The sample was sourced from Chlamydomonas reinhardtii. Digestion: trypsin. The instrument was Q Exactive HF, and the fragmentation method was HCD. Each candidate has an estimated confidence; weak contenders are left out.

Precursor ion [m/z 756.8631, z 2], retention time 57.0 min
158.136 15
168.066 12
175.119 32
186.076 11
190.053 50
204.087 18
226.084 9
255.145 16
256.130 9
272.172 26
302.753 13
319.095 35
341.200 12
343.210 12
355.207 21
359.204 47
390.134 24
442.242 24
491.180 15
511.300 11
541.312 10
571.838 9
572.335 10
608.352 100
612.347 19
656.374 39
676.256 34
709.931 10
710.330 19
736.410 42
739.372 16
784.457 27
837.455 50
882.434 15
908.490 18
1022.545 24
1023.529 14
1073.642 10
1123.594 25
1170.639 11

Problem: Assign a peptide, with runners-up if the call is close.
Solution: {"[Acetyl]-M[Oxidation]EATNATGAPPAAPR": "99%"}

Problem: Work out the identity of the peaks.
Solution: y1 = 175.12, b1 = 190.05, y2-NH3 = 255.15, y2 = 272.17, b2 = 319.10, y3 = 343.21, b3 = 390.13, b4 = 491.18, y5 = 511.30, y6 = 608.35, b6 = 676.26, y8 = 736.41, y9 = 837.46, y10 = 908.49, y11 = 1022.55, y12 = 1123.59

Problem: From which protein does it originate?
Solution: Uncharacterized protein (CHLRE_02g107950v5, A8I3T1), residues 1 to 15.

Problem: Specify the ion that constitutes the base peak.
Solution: The peak at m/z 608.352 is assigned to y6, which represents the last 6 residues (PPAAPR), charge 1+.

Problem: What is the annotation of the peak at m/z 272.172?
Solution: Identity of m/z 272.172: y2 - the last 2 residues (PR), charge 1+.